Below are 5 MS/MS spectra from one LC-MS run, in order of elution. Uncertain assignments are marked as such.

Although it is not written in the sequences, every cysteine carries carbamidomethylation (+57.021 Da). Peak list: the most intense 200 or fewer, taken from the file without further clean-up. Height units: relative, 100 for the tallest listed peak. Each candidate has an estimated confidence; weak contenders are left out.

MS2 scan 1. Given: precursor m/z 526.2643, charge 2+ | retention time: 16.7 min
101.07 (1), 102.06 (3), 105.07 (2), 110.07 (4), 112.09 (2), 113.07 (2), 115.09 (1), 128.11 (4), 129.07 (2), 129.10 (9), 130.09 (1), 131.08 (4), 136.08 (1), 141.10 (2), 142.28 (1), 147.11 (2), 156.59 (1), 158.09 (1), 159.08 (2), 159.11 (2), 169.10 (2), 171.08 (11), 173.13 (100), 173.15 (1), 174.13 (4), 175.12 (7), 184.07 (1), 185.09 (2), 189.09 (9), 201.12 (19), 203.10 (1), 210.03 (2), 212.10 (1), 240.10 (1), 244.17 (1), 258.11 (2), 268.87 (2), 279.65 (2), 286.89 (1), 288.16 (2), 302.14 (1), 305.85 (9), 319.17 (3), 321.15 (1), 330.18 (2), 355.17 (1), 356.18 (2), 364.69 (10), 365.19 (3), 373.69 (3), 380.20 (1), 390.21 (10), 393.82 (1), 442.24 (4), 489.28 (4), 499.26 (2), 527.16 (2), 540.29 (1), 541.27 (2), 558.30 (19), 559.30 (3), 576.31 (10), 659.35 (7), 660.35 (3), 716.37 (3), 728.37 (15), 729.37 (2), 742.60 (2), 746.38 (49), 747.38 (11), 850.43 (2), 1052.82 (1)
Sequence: none found

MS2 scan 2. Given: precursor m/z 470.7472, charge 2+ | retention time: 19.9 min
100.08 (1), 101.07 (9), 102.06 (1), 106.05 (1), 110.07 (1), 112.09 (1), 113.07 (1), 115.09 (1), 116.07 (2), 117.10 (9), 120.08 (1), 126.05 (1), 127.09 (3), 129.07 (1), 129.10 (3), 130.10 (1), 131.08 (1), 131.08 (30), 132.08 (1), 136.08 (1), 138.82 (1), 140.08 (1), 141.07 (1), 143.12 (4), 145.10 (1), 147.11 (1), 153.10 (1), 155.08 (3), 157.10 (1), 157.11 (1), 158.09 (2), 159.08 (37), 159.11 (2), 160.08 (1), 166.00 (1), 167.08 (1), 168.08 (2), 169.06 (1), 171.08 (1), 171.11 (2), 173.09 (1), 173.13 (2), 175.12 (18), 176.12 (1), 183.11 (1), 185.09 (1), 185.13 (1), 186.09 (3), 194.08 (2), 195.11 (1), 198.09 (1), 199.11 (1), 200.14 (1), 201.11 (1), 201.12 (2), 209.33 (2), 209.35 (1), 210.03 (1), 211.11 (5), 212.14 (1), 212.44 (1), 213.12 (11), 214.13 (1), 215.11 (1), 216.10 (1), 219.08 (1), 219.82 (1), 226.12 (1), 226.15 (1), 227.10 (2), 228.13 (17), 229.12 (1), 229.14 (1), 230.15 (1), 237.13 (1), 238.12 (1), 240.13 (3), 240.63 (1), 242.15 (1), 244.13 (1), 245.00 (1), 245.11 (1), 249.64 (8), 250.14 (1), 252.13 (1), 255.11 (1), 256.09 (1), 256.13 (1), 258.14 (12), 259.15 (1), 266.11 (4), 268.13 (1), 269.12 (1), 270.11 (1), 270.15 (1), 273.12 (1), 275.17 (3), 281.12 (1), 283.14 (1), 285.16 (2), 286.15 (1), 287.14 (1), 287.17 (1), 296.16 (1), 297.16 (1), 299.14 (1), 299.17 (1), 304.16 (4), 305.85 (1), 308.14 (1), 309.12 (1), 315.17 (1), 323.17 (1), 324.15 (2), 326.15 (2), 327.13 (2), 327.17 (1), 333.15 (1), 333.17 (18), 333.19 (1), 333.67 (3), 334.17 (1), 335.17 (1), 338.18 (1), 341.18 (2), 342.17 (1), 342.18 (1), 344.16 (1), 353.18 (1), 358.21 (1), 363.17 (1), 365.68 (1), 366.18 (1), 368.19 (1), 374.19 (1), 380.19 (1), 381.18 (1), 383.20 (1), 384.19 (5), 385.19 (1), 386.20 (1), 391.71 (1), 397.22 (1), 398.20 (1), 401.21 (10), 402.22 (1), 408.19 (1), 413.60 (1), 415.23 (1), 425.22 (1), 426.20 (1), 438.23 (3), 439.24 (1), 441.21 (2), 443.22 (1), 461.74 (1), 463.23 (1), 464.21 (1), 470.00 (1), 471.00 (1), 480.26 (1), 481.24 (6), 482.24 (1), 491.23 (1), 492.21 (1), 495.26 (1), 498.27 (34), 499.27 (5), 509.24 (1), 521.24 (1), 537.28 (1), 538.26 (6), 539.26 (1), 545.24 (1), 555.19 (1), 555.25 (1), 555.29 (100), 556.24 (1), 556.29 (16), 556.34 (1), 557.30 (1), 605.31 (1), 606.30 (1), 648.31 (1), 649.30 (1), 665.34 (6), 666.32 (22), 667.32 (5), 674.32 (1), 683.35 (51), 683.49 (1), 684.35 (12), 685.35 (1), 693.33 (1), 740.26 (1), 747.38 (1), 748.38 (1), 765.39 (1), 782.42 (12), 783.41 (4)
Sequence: SAVQGPPER 99%
Explained peaks: 555.29 is y5, 683.35 is y6, 159.08 is b2, 498.27 is y4, 131.08 is a2, 666.32 is y6-NH3, 333.17 is y6-H2O^2+, 175.12 is y1, 228.13 is int(VQ), 556.29 is y5 iso1, 782.42 is y7, 258.14 is b3, 684.35 is y6 iso1, 401.21 is y3, 101.07 is immonium Q, 249.64 is y4^2+, 481.24 is y4-NH3, 538.26 is y5-NH3, 665.34 is y6-H2O, 499.27 is y4 iso1, 384.19 is y3-NH3, 667.32 is y6-NH3 iso1, 783.41 is y7 iso1, 143.12 is int(AV-CO), 304.16 is y2, 333.67 is y6-H2O^2+ iso1, 186.09 is int(QG), 155.08 is int(GP), 240.13 is b3-H2O, 127.09 is int(GP-CO), 324.15 is int(PPE), 171.11 is int(AV), 285.16 is int(VQG), 158.09 is y1-NH3, 227.10 is int(PE), 480.26 is y4-H2O, 537.28 is y5-H2O, 250.14 is y4^2+ iso1, 160.08 is b2 iso1, 200.14 is int(VQ-CO), 112.09 is immonium R-NH3, 482.24 is y4-NH3 iso1, 259.15 is b3 iso1, 539.26 is y5-NH3 iso1, 157.11 is y1-H2O, 102.06 is immonium E, 402.22 is y3 iso1, 381.18 is int(GPPE), 443.22 is b5, 283.14 is int(QGP), 287.14 is y2-NH3, 252.13 is int(GPP), 229.14 is int(VQ) iso1, 195.11 is int(PP), 230.15 is a3, 765.39 is y7-NH3, 557.30 is y5 iso2, 415.23 is a5, 425.22 is b5-H2O, 386.20 is b4, 141.07 is b2-H2O, 240.63 is y4-H2O^2+, 299.17 is int(AVQ), 176.12 is y1 iso1, 426.20 is b5-NH3, 385.19 is y3-NH3 iso1, 286.15 is y2-H2O, 685.35 is y6 iso2, 368.19 is b4-H2O, 132.08 is a2 iso1, 380.19 is int(QGPP), 358.21 is a4, 461.74 is parent-H2O^2+, 391.71 is y7^2+, 199.11 is int(PE-CO)

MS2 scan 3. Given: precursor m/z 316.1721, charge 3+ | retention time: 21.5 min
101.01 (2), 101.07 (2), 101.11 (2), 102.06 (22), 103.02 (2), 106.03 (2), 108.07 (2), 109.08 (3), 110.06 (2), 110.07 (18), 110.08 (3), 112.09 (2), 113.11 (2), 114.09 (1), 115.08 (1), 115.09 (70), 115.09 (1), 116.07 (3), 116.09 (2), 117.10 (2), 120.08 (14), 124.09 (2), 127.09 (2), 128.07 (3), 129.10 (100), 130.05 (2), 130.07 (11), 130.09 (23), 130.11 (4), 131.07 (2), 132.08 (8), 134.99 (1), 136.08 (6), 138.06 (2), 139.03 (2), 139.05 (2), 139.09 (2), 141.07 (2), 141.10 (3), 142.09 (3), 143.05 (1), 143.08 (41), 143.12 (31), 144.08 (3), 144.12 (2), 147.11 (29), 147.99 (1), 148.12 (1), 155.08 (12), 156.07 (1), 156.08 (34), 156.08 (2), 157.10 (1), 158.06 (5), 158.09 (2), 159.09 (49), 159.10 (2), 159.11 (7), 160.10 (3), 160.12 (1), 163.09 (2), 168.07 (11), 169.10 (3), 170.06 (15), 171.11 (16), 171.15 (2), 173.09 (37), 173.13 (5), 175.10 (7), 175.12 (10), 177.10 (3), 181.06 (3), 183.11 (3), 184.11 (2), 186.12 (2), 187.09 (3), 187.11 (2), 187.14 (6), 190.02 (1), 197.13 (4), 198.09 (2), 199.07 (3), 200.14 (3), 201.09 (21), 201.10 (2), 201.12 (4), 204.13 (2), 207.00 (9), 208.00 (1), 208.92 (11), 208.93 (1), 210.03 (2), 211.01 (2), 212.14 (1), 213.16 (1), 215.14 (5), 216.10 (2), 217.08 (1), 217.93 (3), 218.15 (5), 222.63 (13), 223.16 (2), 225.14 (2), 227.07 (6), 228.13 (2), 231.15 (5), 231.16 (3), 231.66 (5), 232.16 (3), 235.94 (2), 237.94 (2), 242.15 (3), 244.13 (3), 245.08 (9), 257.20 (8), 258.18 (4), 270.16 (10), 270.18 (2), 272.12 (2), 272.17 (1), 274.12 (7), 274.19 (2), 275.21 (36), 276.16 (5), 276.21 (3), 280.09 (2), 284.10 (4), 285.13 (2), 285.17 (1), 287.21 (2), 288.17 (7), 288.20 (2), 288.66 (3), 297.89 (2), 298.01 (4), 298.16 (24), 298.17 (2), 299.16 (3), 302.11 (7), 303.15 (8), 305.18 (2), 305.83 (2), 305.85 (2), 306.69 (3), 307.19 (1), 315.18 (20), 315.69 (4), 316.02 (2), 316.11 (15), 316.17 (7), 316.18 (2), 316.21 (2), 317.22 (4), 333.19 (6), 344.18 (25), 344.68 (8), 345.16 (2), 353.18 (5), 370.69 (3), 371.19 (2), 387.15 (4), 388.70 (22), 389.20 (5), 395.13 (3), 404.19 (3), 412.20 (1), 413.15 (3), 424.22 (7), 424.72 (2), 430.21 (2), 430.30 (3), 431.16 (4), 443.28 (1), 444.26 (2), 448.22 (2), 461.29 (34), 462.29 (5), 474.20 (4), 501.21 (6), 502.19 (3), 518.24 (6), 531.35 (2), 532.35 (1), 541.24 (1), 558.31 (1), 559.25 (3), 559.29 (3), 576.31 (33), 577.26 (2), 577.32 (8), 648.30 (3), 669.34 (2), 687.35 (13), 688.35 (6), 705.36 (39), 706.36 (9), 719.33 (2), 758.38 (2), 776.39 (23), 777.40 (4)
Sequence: VAAEDWKK 99%
Explained peaks: 129.10 is y1-H2O, 159.09 is immonium W, 705.36 is y5, 275.21 is y2, 461.29 is y3, 576.31 is y4, 143.12 is a2, 147.11 is y1, 344.18 is y5-H2O^2+, 776.39 is y6, 130.09 is y1-NH3, 388.70 is y6^2+, 102.06 is immonium E, 171.11 is b2, 316.11 is int(AED), 687.35 is y5-H2O, 222.63 is y3-NH3^2+, 706.36 is y5 iso1, 577.32 is y4 iso1, 257.20 is y2-H2O, 344.68 is y5-H2O^2+ iso1, 424.22 is y7^2+, 688.35 is y5-H2O iso1, 389.20 is y6^2+ iso1, 353.18 is y5^2+, 231.15 is y3^2+, 462.29 is y3 iso1, 431.16 is int(EDW), 777.40 is y6 iso1, 387.15 is int(AAED), 258.18 is y2-NH3, 559.25 is int(EDWK), 413.15 is int(EDW-H2O), 502.19 is int(AEDW), 559.29 is y4-NH3, 276.21 is y2 iso1, 160.10 is immonium W iso1, 242.15 is b3, 288.66 is y4^2+, 424.72 is y7^2+ iso1, 758.38 is y6-H2O, 101.11 is immonium K, 272.12 is int(AAE), 430.21 is int(DWK), 444.26 is y3-NH3, 144.12 is a2 iso1, 443.28 is y3-H2O, 148.12 is y1 iso1, 558.31 is y4-H2O

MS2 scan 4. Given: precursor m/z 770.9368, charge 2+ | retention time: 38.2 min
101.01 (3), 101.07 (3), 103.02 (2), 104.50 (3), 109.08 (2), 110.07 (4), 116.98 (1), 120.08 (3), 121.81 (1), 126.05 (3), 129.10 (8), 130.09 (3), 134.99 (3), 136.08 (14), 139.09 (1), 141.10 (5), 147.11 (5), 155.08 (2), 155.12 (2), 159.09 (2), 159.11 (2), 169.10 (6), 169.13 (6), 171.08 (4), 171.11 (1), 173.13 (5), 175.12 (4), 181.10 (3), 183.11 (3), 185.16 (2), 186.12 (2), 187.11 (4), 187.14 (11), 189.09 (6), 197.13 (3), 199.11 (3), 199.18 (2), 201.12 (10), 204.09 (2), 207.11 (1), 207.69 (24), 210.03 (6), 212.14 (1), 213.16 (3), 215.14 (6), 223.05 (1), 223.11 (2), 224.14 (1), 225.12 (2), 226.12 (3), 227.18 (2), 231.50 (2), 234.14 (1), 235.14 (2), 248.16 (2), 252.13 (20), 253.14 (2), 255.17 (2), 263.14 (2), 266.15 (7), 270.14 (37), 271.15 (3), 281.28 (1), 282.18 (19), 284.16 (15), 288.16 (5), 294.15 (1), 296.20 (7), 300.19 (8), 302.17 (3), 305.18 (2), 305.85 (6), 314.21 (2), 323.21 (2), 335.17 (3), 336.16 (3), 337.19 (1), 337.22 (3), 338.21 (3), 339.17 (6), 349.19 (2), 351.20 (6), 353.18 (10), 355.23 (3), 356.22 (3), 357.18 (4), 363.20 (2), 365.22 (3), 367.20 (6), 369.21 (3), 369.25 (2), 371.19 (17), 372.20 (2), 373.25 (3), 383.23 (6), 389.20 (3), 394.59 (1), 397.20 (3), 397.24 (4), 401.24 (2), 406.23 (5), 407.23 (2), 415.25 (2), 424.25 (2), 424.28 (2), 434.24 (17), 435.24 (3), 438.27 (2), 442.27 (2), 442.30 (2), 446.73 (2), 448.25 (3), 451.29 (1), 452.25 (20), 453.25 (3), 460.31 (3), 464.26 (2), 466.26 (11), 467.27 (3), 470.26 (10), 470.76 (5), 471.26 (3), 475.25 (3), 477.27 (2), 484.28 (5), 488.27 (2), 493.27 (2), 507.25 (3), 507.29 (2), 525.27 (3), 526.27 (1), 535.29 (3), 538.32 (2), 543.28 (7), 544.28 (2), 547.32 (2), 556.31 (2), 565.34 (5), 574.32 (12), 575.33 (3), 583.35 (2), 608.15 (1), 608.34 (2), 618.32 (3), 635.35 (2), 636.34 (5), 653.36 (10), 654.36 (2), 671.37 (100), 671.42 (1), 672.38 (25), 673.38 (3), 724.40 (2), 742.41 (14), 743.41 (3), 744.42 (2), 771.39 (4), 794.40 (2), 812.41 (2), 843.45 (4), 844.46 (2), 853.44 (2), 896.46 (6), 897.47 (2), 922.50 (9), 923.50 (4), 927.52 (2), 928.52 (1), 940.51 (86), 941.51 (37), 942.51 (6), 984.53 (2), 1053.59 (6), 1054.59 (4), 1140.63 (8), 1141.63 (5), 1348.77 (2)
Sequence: VSTISLPTAPPATGTK 99%
Explained peaks: 671.37 is y7, 940.51 is y10, 270.14 is b3-H2O, 941.51 is y10 iso1, 672.38 is y7 iso1, 284.16 is int(STI-H2O), 742.41 is y8, 574.32 is y6, 187.14 is int(TI-CO), 653.36 is y7-H2O, 201.12 is int(IS), 470.26 is b5-H2O, 922.50 is y10-H2O, 129.10 is y1-H2O, 1140.63 is y12, 266.15 is int(APP), 296.20 is int(ISL-H2O), 1053.59 is y11, 383.23 is b4-H2O, 215.14 is int(TI), 169.10 is b2-H2O, 367.20 is int(PTAP), 189.09 is int(ST), 942.51 is y10 iso2, 406.23 is y4, 1141.63 is y12 iso1, 288.16 is b3, 147.11 is y1, 173.13 is int(IS-CO), 843.45 is y9, 187.11 is b2, 171.08 is int(ST-H2O), 1054.59 is y11 iso1, 183.11 is int(IS-H2O), 302.17 is int(STI), 535.29 is int(PTAPPA), 271.15 is b3-H2O iso1, 673.38 is y7 iso2, 471.26 is b5-H2O iso1, 389.20 is y4-NH3, 525.27 is int(PPATGT), 575.33 is y6 iso1, 181.10 is int(PT-H2O), 197.13 is int(TI-H2O), 743.41 is y8 iso1, 373.25 is a4, 199.11 is int(PT), 130.09 is y1-NH3, 159.11 is a2, 488.27 is b5, 583.35 is b6-H2O, 556.31 is y6-H2O, 654.36 is y7-H2O iso1, 305.18 is y3, 401.24 is b4, 407.23 is y4 iso1, 248.16 is y2, 744.42 is y8 iso2, 724.40 is y8-H2O, 314.21 is int(ISL), 477.27 is y5, 844.46 is y9 iso1, 415.25 is int(TISL), 337.19 is int(APPA), 171.11 is int(PT-CO), 526.27 is int(PPATGT) iso1

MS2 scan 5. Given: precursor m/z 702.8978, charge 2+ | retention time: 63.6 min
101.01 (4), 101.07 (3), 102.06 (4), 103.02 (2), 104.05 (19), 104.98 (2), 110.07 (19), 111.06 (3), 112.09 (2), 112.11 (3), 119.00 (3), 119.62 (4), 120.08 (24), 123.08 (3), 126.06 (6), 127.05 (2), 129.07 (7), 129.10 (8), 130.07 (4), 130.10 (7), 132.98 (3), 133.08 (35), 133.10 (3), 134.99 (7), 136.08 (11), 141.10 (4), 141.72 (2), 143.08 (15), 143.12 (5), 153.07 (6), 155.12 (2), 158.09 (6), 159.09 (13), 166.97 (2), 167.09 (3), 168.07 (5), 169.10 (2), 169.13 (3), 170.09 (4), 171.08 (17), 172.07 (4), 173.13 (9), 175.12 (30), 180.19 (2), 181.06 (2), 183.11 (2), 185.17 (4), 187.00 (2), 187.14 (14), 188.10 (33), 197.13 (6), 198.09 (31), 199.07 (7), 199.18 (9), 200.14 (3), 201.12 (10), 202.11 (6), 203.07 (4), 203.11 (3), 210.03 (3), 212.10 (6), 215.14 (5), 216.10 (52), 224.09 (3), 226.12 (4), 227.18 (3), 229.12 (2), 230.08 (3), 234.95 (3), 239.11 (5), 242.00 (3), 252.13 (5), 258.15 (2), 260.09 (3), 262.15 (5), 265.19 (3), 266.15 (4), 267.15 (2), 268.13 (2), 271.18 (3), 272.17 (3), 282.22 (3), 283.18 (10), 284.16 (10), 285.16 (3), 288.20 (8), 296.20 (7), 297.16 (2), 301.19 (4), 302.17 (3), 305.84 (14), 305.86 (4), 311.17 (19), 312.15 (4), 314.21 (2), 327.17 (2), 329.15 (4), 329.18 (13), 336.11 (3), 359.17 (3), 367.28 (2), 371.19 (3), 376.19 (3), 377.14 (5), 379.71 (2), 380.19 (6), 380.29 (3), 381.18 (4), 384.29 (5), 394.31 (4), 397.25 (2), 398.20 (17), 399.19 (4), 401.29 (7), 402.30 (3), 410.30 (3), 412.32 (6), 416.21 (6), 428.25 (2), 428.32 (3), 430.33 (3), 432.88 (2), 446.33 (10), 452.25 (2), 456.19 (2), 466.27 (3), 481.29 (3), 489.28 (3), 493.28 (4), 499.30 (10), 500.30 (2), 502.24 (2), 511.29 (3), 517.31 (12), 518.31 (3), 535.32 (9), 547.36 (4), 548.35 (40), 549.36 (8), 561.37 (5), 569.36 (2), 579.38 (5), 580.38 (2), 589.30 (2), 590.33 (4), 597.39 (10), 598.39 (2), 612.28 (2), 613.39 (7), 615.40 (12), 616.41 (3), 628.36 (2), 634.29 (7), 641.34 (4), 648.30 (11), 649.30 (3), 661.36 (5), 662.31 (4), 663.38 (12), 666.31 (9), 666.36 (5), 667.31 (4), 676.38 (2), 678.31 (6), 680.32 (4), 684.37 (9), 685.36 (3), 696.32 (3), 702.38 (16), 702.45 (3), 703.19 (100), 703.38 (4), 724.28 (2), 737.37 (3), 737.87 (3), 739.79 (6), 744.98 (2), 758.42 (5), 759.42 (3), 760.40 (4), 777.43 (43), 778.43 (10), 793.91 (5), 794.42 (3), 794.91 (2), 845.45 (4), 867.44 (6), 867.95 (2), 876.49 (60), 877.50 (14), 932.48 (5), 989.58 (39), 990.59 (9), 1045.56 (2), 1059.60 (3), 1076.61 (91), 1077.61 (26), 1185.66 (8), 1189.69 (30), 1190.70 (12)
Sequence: NTLSLVNDFIIR 99%
Explained peaks: 1076.61 is y9, 876.49 is y7, 216.10 is b2, 777.43 is y6, 548.35 is y4, 989.58 is y8, 188.10 is a2, 198.09 is b2-H2O, 175.12 is y1, 1189.69 is y10, 1077.61 is y9 iso1, 120.08 is immonium F, 311.17 is b3-H2O, 398.20 is b4-H2O, 877.50 is y7 iso1, 187.14 is int(TL-CO), 329.18 is b3, 1190.70 is y10 iso1, 663.38 is y5, 201.12 is int(LS), 284.16 is int(TLS-H2O), 778.43 is y6 iso1, 199.18 is int(II-CO), 990.59 is y8 iso1, 173.13 is int(LS-CO), 288.20 is y2, 549.36 is y4 iso1, 401.29 is y3, 296.20 is int(LSL-H2O), 199.07 is b2-NH3, 416.21 is b4, 197.13 is int(TL-H2O), 158.09 is y1-NH3, 377.14 is int(NDF), 215.14 is int(TL), 301.19 is a3, 312.15 is b3-NH3, 760.40 is y6-NH3, 399.19 is b4-NH3, 329.15 is int(VND), 230.08 is int(ND), 227.18 is int(II), 271.18 is y2-NH3, 302.17 is int(TLS), 511.29 is b5-H2O, 314.21 is int(LSL), 112.09 is immonium R-NH3, 183.11 is int(LS-H2O)

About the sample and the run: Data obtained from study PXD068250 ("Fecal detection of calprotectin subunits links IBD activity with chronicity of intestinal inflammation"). The sample derives from Homo sapiens. Peptides were produced with trypsin as the protease. Mass spectrometer Orbitrap Eclipse, fragmentation HCD.